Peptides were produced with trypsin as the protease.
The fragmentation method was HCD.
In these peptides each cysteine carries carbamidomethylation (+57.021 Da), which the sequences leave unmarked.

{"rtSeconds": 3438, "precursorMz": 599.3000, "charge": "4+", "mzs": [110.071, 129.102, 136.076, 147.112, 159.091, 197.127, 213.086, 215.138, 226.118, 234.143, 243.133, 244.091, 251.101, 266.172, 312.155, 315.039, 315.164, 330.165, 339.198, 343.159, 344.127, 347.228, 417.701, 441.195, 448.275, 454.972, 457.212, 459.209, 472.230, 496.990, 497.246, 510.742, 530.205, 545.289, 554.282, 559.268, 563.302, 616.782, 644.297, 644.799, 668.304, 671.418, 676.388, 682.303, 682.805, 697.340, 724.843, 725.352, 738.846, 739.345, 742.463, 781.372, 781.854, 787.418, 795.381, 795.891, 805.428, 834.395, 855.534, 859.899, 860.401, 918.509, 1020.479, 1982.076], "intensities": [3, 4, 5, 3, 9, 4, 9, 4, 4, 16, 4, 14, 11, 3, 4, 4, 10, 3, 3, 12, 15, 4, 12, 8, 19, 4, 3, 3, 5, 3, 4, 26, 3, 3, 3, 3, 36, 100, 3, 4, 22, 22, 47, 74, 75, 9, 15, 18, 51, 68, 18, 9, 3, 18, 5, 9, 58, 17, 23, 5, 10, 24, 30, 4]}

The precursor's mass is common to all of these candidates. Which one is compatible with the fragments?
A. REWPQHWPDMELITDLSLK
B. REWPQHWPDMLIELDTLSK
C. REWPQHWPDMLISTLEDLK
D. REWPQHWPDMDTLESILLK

REWPQHWPDMLIELDTLSK, labeled B. Compare the matched b and y ions: 13 for A, 20 for B, 14 for C and 10 for D.

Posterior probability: 90%
Annotation:
imm(H)	110.071
y1-H2O	129.102
y1	147.112
imm(W)	159.091
internal-TL-H2O	197.127
internal-PD	213.086
internal-TL	215.138
internal-PQ	226.118
y2	234.143
internal-IE	243.133
internal-LDT-H2O	312.155
internal-LDT	330.165
internal-PDM	344.127
y3	347.228
b6++	417.701
y4	448.275
internal-PDML	457.212
internal-ELDT	459.209
b3	472.230
b7++	510.742
internal-WPDM	530.205
y5-H2O	545.289
b8++	559.268
y5	563.302
b9++	616.782
y6	676.388
b10++	682.303
b10++ iso1	682.805
b5	697.340
b11++	738.846
b11++ iso1	739.345
y7-H2O	787.418
b12++	795.381
y7	805.428
b6	834.395
b13++	859.899
y8	918.509
b7	1020.479